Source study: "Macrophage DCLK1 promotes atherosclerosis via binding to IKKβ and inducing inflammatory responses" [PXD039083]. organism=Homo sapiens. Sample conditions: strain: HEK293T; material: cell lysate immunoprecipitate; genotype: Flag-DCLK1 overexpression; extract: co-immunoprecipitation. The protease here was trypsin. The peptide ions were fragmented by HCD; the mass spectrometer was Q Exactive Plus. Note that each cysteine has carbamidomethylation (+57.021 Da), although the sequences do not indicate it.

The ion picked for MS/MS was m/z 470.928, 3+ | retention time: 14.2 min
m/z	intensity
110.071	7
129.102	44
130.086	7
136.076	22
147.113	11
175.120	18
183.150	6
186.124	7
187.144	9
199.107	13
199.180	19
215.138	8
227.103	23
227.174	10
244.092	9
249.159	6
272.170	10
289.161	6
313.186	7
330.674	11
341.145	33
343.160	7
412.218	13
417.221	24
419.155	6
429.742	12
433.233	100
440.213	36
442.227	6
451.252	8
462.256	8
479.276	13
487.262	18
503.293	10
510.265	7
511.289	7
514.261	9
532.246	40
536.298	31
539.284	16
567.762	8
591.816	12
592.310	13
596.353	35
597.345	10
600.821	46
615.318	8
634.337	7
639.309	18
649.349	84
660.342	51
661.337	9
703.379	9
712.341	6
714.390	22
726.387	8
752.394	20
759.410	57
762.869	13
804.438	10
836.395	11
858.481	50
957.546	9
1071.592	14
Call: [Gln->pyro-Glu]-QRLEELKQQQK [90%]
Modified residues: cyclisation to pyroglutamate on the N-terminus
Chemical formula: C60H103N19O20
Monoisotopic mass: 1409.7627 Da
Bonds covered: 4 of 10
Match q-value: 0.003
Protein match: Guanine nucleotide-binding protein-like 3 (GNL3, Q9BVP2)
Order not fixed by the main ion series: Q1-E4, K7-Q10
Assigned peaks: y(1)-18 at 129.102, y(1)-17 at 130.086, y(1) at 147.113, b(4) at 510.265, y(4)-17 at 514.261, b(5) at 639.309, b(6) at 752.394